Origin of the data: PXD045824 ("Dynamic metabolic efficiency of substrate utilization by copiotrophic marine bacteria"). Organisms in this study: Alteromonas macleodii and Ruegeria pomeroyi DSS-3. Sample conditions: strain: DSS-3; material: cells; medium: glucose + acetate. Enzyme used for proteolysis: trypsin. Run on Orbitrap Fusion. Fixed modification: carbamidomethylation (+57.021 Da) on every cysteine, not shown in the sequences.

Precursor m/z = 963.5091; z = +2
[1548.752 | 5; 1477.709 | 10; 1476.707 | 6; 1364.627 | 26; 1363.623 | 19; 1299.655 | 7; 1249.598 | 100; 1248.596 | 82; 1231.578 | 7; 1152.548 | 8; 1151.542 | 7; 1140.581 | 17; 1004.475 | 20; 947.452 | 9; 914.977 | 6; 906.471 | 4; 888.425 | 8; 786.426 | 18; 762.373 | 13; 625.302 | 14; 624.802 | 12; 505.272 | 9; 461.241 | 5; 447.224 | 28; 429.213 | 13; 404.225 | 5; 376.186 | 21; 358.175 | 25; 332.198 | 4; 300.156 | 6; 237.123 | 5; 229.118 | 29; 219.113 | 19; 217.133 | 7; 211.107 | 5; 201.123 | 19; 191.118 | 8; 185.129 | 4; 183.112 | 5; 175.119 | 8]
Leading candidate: GVQSVRPAVMDWLSQRP
Posterior probability: 60%
Also possible: none of these 40%
Measured neutral mass: 1925.004 Da
What each peak is:
786.426	y6
1299.655	y11
1140.581	b11
Probable second peptide in the scan: EVFALDPFGGQGAETGATR, charge 2, m/z 961.96; its peaks: y1 175.119, b2 229.118, b3 376.186, y4 404.225, b4 447.224, y5 505.272, y8 762.373, y10 947.452, y11 1004.475, y12 1151.542, y13 1248.596, y14 1363.623, y15 1476.707